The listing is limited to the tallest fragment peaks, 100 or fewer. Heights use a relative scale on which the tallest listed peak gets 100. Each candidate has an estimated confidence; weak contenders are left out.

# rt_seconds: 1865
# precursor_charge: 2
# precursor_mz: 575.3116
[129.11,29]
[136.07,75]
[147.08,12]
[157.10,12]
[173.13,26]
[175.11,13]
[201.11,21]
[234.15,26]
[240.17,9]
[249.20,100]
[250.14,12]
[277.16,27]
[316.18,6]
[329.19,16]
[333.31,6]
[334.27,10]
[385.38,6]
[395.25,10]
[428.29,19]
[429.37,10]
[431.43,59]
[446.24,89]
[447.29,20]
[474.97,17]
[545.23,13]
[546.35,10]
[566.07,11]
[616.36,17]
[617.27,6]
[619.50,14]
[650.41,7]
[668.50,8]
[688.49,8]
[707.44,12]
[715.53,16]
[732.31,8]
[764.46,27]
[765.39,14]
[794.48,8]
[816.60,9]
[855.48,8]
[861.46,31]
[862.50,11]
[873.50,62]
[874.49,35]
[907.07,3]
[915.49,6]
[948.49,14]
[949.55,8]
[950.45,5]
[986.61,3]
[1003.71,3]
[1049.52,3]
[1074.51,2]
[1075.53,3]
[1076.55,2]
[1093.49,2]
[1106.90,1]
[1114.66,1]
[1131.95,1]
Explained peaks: 147.08 y1 +K; 234.15 y2 +S; 446.24 y4 +PD; 545.23 y5 +V; 616.36 y6 +A; 715.53 y7 +V; 816.60 y8 +T; 873.50 y9 +G; 986.61 y10 +I; 277.16 b2 +YI; 334.27 b3 +G; 1003.71 b10; 129.11 y1-H2O; 855.48 y9-H2O; 316.18 b3-H2O; 249.20 a2; 428.29 y4-H2O or y9-H2O²⁺; 447.29 y4 13C; 617.27 y6 13C; 874.49 y9 13C
Best match: YIGTVAVPDSK (prob. 99%)
PTMs: none
Calculated monoisotopic mass: 1148.6077 Da
Mass error: +0.8 ppm
Explained intensity: 50%
Species: Mus musculus
Order not shown by the fragments: P8-D9

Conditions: Species sampled: Mus musculus. Conditions of this sample: strain: TX1072 female embryonic stem cell line or derived clone; material: embryonic stem cell nuclear extract; extract: anti-FLAG immunoprecipitation, on-bead digest. The proteins were cleaved with trypsin. Instrument and fragmentation method: Orbitrap Fusion, HCD. Fragments were measured at unit resolution, so match them within 0.5 m/z.